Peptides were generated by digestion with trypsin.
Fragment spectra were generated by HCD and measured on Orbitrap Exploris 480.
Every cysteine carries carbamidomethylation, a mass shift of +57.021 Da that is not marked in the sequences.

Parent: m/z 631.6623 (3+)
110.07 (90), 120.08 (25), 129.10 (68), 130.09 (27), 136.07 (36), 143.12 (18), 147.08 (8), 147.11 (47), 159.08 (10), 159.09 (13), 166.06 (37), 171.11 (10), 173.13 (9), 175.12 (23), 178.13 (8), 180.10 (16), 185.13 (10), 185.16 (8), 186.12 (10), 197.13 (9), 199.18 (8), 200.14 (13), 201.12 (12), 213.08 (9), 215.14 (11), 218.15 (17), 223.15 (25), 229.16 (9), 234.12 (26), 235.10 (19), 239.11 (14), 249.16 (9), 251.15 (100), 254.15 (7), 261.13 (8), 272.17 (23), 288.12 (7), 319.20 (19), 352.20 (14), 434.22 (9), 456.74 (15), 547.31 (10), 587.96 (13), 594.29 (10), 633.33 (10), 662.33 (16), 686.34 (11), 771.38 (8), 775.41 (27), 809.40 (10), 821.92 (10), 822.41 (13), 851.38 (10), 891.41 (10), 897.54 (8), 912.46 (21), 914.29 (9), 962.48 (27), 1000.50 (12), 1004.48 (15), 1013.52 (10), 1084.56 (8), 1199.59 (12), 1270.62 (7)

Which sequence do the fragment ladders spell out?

Precursor (3+) at m/z 631.6623: neutral mass 1891.965 Da.

y series (read from the C-terminus; start 19.018, water plus a proton):
y1 147.11: +128.09 = K
y2 218.15: +71.04 = A
y3 319.20: +101.05 = T
y4 434.22: +115.02 = D
y5 547.31: +113.09 = L/I
y6 662.33: +115.02 = D
y7 775.41: +113.08 = L/I
y8 912.46: +137.05 = H
y9 1013.52: +101.06 = T
y10 1084.56: +71.04 = A
y11 1199.59: +115.03 = D
y12 1270.62: +71.03 = A
Going from the last y ion to the whole peptide (MH+): 622.35 = a stretch of undetermined residues

b ions, from the N-terminus, starting at a proton (1.007):
b2 251.15: +250.14 = a mass that would fit H + L/I
b3 352.20: +101.05 = T
b? 809.40: +457.20 = a stretch of undetermined residues

Joining the ladders at b 352.20 and y 1270.62: 271.16 = a stretch of undetermined residues

That gives <250.14>T<271.16>ADATHLDLDTAK; these steps do not settle the rest. Read L as L or I.

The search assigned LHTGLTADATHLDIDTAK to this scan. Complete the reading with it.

LH accounts for the 250.14 gap (calc. 250.143).
GLT accounts for the 271.16 gap (calc. 271.153).
The peptide's calculated mass is 1891.964 Da.

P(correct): 99%
Fragment assignments: 147.11 y1; 218.15 y2; 319.20 y3; 434.22 y4; 547.31 y5; 662.33 y6; 775.41 y7; 912.46 y8; 456.74 y8^2+; 1013.52 y9; 1084.56 y10; 1199.59 y11; 1270.62 y12; 686.34 y13^2+; 771.38 y15^2+; 821.92 y16^2+; 251.15 b2; 352.20 b3; 809.40 b8; 129.10 y1-18; 130.09 y1-17; 200.14 y2-18; 201.12 y2-17; 223.15 a2; 143.12 internal GL-28; 159.08 internal TG; 171.11 internal GL; 197.13 internal LT-18; 215.14 internal LT; 239.11 internal HT; 288.12 internal TAD; 110.07 immonium H